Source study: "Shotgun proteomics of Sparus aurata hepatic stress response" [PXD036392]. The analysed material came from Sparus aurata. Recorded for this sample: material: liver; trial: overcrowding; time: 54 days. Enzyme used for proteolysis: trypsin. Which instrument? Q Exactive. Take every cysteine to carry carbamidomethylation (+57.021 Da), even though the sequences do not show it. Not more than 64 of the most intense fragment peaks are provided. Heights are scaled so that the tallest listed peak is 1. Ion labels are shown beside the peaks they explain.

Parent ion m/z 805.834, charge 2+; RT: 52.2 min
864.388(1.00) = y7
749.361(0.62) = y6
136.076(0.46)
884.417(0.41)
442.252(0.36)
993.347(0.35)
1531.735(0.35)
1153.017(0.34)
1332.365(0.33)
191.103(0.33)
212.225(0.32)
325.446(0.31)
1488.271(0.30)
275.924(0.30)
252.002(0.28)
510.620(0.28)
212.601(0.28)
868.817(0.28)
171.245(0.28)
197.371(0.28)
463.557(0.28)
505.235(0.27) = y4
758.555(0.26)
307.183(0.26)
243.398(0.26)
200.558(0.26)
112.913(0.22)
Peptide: SDEDNSVDLMNSER
P(correct): 60%
Alternative assignments: none